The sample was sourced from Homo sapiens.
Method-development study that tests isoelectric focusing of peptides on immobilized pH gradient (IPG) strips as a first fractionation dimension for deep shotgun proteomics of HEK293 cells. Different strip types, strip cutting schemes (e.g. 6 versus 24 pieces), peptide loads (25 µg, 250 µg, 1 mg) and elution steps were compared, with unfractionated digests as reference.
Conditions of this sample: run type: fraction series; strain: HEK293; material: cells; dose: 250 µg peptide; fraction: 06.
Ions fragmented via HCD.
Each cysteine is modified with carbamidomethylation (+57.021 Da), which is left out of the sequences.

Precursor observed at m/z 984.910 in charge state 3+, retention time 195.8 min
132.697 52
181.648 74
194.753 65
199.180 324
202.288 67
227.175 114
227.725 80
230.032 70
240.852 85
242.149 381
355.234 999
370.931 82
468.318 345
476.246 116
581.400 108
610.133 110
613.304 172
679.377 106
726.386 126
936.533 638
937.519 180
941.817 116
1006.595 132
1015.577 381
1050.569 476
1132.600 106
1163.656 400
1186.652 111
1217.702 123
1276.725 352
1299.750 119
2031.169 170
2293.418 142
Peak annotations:
355.234  b3
936.533  y10
1050.569  y11
242.149  LQ internal
1015.577  y21(2+)
1276.725  y13
468.318  b4
199.180  a2
613.304  y7
726.386  y8
1217.702  b12-NH3
476.246  y6
227.175  b2
581.400  b5
Sequence: ILQLLNNLGPSASLQLLLNPLLHGSAGGK picked at isotope +1 [0.70]; alternatively ILQLLN[Deamidated]NLGPSASLQLLLNPLLHGSAGGK [0.10]; alternatively ILQLLNN[Deamidated]LGPSASLQLLLNPLLHGSAGGK [0.10]
Protein: Ribonucleoprotein PTB-binding 1 (RAVER1, Q8IY67)